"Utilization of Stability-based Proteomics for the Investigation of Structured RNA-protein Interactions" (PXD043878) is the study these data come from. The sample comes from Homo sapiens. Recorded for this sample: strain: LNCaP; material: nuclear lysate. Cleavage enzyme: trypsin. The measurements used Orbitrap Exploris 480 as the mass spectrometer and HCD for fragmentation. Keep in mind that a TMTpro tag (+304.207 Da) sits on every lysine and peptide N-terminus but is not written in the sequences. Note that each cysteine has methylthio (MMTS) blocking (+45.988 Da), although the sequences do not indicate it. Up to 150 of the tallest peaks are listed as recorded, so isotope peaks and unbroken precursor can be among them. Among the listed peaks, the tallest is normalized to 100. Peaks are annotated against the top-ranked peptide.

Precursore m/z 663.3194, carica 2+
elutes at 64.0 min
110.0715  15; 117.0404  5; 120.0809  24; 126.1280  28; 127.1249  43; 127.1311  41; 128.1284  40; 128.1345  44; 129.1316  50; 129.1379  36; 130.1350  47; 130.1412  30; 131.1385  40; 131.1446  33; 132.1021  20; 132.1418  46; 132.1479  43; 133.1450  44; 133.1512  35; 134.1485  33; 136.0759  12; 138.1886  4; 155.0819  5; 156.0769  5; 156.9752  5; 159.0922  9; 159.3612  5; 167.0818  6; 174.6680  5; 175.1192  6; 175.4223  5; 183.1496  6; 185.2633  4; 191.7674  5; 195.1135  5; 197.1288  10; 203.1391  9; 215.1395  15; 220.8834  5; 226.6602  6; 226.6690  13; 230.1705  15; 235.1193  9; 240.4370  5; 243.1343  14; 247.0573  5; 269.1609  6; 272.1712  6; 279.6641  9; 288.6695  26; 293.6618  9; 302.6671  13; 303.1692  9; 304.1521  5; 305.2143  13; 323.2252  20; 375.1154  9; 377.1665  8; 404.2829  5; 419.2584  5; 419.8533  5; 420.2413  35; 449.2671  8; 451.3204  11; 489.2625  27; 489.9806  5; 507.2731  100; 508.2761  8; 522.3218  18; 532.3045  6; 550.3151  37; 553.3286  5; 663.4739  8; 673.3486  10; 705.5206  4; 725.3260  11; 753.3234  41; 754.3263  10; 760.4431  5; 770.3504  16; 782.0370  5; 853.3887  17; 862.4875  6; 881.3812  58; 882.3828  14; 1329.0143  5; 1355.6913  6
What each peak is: 203.1391: y2 +AL | 420.2413: b1 +D | 507.2731: b2 +S | 753.3234: b4 +PC | 881.3812: b5 +Q | 489.2625: b2-H2O | 725.3260: a4 | 853.3887: a5 | 375.1154: PCQ internal | 305.2143: cleaved tag | 126.1280: tag reporter | 127.1249: tag reporter | 127.1311: tag reporter | 128.1284: tag reporter | 128.1345: tag reporter | 129.1316: tag reporter | 129.1379: tag reporter | 130.1350: tag reporter | 130.1412: tag reporter | 131.1385: tag reporter | 131.1446: tag reporter | 132.1418: tag reporter | 132.1479: tag reporter | 133.1450: tag reporter | 133.1512: tag reporter | 134.1485: tag reporter | 508.2761: b2 isotope | 754.3263: b4 isotope | 882.3828: b5 isotope
Best match: DSPCQLEAL
Match confidence: 0.98
Runners-up: -
Modifications: only the fixed ones; Elemental formula: C49[13C]7H93N11[15N]2O19S2; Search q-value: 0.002; Protein's organism: Homo sapiens; Measured neutral mass: 1324.624 Da; Specificity: one end was not made by the enzyme; Residues the ladder does not order: P3-C4, L6-E7, A8-L9